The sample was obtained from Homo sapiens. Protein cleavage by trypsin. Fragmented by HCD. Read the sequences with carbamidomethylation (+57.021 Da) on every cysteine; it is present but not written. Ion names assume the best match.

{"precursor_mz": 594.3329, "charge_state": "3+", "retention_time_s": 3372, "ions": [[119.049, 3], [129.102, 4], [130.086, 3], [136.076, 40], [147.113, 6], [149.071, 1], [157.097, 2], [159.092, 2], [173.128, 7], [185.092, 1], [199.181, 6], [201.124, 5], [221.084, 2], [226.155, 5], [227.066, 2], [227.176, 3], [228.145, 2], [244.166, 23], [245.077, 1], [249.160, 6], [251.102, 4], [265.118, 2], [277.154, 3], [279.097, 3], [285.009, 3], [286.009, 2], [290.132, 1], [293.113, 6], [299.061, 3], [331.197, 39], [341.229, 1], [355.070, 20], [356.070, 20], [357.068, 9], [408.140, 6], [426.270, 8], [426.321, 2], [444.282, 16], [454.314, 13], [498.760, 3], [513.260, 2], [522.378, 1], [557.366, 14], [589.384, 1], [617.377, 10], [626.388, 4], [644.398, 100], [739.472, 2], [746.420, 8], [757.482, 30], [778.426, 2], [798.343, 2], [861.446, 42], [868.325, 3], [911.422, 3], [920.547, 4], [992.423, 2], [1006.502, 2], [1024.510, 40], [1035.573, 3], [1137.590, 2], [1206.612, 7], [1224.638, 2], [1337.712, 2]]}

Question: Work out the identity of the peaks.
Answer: 129.102 (y1-H2O), 130.086 (y1-NH3), 136.076 (imm(Y)), 147.113 (y1), 157.097 (y3-H2O^2), 173.128 (internal-IS-CO), 185.092 (internal-SP), 199.181 (internal-II-CO), 201.124 (internal-IS), 226.155 (y2-H2O), 227.066 (internal-ED-H2O), 227.176 (internal-II), 228.145 (b2), 244.166 (y2), 245.077 (internal-ED), 249.160 (internal-IY-CO), 251.102 (internal-DY-CO), 265.118 (internal-YE-CO), 277.154 (internal-IY), 279.097 (internal-DY), 293.113 (internal-YE), 331.197 (y3), 341.229 (b3), 408.140 (internal-YED), 426.270 (y4-H2O), 426.321 (a4), 444.282 (y4), 454.314 (b4), 557.366 (y5), 589.384 (a5), 617.377 (b5), 626.388 (y6-H2O), 644.398 (y6), 739.472 (y7-H2O), 746.420 (b6), 757.482 (y7), 861.446 (b7), 920.547 (y8), 1006.502 (b8-H2O), 1024.510 (b8), 1035.573 (y9), 1137.590 (b9), 1206.612 (b10-H2O), 1337.712 (b11)

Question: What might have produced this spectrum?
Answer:
  ARIIYEDYISILSPK	0.99

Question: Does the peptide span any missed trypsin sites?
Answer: 1 skipped, after R2.